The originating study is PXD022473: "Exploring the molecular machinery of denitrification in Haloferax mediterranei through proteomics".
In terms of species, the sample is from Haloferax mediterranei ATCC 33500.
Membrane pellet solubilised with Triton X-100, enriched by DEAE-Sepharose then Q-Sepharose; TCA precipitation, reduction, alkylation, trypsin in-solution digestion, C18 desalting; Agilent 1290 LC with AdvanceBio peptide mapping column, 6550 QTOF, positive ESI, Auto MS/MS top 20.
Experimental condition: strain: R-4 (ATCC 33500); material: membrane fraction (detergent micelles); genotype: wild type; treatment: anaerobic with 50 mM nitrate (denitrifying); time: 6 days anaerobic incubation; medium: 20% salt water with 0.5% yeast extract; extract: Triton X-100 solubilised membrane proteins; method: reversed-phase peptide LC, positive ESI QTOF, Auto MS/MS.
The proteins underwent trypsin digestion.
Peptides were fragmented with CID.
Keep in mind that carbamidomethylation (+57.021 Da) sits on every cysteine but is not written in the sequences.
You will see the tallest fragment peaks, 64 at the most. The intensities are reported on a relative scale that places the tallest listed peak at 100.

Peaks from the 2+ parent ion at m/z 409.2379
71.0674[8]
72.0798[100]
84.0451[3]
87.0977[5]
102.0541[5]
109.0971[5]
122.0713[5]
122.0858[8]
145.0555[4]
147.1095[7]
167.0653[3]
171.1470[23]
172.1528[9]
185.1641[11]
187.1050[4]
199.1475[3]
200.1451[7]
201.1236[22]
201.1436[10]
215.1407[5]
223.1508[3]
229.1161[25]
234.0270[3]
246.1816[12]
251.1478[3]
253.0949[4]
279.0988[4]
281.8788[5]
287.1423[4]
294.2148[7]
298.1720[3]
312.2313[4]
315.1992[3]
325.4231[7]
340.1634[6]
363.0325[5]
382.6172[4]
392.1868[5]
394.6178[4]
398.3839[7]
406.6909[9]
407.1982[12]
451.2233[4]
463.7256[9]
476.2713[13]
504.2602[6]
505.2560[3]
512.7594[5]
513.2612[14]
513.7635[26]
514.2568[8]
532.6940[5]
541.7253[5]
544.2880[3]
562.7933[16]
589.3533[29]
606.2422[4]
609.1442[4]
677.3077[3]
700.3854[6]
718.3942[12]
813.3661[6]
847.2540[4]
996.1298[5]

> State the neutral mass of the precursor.
The neutral mass is 816.461 Da, from (m/z − 1.00728) × 2.

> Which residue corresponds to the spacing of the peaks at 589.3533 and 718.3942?
The spacing comes out at 129.0409. That corresponds to glutamate (E), residue mass 129.0426.

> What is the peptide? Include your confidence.
VEITEVK
How sure: fairly confident
Lower-ranked matches: none in contention

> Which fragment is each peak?
246.18: y2, 476.27: y4, 589.35: y5, 718.39: y6, 229.12: b2, 700.39: y6-H2O, 201.12: a2, 72.08: immonium V, 84.05: immonium E-H2O, 102.05: immonium E

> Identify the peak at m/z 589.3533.
m/z 589.3533 is labelled y5, which refers to the last 5 residues (ITEVK), charge 1+.